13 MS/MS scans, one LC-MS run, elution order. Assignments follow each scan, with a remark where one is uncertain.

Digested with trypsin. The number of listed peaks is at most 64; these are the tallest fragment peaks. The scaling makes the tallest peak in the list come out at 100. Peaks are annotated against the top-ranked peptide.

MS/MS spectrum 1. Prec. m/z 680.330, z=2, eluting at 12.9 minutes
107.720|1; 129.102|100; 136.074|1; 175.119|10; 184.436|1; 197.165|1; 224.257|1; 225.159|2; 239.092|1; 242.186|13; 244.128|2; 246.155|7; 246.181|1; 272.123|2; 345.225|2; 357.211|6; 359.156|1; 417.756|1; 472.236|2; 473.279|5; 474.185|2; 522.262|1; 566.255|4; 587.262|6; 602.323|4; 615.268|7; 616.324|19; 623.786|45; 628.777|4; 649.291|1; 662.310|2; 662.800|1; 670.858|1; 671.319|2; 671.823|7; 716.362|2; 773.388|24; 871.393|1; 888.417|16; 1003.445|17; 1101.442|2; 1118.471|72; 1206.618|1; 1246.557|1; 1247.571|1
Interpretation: no reliable match

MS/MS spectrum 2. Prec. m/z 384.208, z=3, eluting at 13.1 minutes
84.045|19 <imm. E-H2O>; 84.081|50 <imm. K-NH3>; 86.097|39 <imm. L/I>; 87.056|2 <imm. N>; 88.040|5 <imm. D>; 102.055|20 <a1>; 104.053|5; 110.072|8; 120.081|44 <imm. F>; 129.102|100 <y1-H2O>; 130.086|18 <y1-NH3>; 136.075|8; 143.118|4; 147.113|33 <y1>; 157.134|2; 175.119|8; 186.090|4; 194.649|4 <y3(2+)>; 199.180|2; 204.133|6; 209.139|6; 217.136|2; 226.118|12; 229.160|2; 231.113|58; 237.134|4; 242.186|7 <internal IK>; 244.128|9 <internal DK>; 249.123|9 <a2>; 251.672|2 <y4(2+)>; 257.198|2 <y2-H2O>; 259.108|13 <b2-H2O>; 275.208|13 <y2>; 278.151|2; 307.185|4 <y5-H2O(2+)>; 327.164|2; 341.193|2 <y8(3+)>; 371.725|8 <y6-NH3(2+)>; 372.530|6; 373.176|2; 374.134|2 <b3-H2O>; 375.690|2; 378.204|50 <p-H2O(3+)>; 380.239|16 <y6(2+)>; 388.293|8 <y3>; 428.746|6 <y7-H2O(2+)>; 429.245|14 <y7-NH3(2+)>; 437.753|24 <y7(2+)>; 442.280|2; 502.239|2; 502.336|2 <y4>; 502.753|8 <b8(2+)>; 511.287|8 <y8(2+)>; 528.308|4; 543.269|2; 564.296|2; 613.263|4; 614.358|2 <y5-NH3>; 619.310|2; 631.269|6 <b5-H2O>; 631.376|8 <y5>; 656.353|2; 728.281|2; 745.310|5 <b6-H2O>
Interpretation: EFDKENIKK - 98%
Elemental formula: C51H83N13O17

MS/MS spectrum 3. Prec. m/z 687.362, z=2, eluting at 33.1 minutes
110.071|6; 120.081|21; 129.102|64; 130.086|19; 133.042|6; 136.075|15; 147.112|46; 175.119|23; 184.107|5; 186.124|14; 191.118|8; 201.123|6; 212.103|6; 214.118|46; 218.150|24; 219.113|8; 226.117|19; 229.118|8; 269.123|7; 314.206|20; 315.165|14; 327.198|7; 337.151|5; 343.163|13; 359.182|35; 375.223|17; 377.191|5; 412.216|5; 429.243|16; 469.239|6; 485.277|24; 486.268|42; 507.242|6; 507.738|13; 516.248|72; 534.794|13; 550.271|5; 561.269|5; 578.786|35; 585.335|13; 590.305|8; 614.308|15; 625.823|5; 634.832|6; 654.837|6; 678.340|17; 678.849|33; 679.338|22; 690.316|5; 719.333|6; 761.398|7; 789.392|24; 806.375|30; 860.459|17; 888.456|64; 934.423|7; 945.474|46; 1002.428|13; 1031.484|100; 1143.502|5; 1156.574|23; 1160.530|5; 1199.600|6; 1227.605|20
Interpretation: unassigned

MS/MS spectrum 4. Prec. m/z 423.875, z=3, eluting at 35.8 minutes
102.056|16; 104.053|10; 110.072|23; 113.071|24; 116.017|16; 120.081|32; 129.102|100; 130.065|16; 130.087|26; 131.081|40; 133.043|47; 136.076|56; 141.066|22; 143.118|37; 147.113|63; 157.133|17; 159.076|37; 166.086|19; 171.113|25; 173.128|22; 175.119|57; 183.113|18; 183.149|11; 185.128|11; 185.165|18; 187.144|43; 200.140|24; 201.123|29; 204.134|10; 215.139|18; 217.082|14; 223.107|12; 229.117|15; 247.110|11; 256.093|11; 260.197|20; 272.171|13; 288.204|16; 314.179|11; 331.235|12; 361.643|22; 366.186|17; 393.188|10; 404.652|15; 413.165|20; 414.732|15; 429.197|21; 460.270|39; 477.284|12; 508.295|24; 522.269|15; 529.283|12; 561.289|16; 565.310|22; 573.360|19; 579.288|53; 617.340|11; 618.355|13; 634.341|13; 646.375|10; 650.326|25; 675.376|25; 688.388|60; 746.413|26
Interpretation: unassigned

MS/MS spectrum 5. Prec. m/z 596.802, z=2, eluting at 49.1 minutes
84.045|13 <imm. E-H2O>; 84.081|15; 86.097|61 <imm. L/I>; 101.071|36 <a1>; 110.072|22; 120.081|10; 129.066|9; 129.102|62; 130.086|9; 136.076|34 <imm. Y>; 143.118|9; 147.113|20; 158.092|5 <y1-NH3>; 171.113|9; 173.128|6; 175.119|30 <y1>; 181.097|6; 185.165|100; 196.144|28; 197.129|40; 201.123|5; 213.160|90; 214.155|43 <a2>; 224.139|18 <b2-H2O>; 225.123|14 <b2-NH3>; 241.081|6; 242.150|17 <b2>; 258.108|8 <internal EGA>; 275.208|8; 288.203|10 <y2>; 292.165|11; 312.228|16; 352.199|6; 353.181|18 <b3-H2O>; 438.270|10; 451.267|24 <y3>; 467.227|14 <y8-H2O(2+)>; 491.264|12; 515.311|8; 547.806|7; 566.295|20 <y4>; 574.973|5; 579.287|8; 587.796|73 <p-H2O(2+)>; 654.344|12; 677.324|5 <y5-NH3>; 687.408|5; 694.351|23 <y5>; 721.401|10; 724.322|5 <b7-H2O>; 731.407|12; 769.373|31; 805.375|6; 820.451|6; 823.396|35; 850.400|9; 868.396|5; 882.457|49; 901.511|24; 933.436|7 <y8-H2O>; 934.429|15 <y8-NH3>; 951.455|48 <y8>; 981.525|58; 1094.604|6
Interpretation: QLEGAQDYIR - 98%
Elemental formula: C51H81N15O18
Likely co-fragmented peptide: VLVLDTDYKK (2+, m/z 597.34): 147.11 [y1], 213.16 [b2], 275.21 [y2], 312.23 [b3], 438.27 [y3], 654.34 [y5], 769.37 [y6], 882.46 [y7], 981.53 [y8], 1094.60 [y9]

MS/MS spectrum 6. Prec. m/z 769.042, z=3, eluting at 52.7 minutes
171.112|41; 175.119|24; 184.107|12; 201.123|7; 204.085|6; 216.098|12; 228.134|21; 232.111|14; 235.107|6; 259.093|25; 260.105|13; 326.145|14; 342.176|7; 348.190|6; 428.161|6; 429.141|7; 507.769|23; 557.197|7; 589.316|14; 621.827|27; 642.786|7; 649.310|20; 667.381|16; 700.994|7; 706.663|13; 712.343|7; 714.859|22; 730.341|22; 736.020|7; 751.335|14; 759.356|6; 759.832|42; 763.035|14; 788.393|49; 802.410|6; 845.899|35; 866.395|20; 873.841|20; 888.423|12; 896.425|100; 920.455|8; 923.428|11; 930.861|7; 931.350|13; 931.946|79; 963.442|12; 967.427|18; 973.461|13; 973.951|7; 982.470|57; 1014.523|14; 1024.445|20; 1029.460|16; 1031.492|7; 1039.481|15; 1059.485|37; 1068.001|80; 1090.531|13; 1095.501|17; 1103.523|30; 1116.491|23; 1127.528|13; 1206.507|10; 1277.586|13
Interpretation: not identified

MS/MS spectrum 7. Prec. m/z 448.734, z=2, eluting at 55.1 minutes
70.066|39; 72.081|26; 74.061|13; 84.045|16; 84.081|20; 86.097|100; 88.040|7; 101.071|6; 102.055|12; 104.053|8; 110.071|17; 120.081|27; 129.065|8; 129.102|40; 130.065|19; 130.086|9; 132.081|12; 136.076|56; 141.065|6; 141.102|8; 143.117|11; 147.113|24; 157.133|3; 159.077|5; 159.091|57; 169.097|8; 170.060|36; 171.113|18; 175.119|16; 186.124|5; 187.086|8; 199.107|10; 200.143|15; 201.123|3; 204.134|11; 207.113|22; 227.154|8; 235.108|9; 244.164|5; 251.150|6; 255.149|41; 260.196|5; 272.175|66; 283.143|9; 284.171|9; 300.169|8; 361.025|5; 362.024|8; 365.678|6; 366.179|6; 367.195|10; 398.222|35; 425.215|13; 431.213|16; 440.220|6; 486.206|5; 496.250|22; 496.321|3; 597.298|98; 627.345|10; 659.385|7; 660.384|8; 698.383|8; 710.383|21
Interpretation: unknown

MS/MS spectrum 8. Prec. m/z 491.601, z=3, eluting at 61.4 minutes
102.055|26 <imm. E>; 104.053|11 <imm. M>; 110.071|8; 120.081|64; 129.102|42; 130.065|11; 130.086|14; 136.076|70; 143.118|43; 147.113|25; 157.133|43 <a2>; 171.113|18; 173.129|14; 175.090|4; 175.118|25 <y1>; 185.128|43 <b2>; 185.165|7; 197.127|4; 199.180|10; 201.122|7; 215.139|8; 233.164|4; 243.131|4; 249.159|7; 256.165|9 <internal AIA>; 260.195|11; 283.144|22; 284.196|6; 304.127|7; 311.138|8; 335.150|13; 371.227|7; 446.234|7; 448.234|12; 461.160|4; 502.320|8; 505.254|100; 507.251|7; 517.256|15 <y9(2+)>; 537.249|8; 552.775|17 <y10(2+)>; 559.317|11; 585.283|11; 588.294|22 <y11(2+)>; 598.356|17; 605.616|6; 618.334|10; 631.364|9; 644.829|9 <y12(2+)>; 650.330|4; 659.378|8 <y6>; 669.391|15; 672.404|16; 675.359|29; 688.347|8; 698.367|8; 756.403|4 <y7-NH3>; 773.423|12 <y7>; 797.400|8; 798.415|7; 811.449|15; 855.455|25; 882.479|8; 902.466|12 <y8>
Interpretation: LAIAAMENGADKIR - 98%
Elemental formula: C62H109N19O20S
Likely co-fragmented peptide: KAVELGAEGIGLC(+57.02)R (3+, m/z 491.60): 335.15 [y2], 448.23 [y3], 505.25 [y4], 598.36 [b6], 618.33 [y5], 669.39 [b7], 675.36 [y6], 855.46 [b9]

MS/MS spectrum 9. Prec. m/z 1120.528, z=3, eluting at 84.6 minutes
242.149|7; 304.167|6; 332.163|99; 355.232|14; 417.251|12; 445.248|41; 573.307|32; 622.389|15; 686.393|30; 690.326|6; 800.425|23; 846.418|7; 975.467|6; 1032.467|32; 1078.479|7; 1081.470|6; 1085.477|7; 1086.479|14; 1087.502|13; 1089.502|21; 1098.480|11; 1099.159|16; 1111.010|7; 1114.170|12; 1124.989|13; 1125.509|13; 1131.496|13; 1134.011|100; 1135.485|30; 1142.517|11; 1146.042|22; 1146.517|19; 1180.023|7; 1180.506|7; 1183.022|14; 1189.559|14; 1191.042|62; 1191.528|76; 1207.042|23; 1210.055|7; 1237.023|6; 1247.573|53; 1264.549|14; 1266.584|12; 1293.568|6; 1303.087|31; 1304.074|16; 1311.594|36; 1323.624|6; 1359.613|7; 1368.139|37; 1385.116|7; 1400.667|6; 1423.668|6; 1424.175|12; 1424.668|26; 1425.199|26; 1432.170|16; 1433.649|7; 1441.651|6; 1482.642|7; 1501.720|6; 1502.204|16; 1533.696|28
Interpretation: unidentified

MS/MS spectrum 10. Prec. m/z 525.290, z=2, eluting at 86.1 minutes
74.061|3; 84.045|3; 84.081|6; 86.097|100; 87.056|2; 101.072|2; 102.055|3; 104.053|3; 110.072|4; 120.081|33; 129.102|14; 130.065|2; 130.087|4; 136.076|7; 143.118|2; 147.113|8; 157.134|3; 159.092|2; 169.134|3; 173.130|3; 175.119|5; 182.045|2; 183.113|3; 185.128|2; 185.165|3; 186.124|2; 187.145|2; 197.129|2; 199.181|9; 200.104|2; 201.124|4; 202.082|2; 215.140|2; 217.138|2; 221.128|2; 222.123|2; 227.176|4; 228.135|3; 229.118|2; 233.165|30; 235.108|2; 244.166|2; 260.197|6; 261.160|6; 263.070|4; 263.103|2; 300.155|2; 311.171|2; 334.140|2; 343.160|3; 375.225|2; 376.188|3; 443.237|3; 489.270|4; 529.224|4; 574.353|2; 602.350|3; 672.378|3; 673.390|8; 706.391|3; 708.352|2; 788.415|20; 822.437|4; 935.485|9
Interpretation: none found

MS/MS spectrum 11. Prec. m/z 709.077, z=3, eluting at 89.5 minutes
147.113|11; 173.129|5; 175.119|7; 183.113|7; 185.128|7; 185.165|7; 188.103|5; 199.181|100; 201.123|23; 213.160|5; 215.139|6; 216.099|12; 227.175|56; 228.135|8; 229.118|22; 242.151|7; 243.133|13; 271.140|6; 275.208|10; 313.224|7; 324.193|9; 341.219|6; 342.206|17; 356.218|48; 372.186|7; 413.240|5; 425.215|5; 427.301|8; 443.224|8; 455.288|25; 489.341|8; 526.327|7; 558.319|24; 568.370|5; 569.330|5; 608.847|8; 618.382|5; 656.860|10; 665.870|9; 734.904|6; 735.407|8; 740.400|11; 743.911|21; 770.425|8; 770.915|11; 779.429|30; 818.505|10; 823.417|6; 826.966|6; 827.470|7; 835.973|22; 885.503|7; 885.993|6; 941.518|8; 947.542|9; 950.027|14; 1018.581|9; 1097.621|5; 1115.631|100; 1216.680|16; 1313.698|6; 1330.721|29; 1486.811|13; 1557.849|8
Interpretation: not identified

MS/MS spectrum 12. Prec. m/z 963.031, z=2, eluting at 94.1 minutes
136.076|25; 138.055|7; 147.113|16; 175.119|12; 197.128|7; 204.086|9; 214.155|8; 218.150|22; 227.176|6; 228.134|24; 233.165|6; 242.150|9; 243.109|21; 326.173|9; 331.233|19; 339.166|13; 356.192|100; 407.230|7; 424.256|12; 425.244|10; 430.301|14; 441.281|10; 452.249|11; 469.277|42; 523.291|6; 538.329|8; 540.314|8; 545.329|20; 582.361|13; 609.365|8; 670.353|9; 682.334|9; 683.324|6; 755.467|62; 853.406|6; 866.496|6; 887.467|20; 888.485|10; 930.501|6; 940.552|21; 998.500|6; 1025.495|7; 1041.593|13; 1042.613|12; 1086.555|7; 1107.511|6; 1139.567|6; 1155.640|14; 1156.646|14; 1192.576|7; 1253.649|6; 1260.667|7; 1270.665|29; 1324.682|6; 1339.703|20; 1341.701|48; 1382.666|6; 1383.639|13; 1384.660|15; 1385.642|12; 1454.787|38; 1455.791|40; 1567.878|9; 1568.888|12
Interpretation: unknown

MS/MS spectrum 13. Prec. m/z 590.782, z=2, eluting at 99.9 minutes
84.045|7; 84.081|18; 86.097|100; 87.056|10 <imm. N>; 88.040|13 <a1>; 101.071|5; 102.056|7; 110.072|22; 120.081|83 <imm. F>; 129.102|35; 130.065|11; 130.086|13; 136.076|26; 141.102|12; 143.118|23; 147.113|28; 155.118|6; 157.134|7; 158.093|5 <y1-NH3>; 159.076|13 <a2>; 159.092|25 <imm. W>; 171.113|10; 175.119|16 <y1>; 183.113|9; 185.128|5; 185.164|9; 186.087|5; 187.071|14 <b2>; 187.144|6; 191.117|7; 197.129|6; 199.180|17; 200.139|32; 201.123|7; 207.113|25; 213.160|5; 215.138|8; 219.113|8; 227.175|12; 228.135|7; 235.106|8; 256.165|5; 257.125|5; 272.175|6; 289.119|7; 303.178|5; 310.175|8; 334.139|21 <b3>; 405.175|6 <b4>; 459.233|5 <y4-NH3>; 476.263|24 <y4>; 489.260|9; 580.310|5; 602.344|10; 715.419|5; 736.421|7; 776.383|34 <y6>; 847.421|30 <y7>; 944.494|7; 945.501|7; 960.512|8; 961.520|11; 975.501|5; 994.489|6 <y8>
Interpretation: DAFAWNPGFR - 80%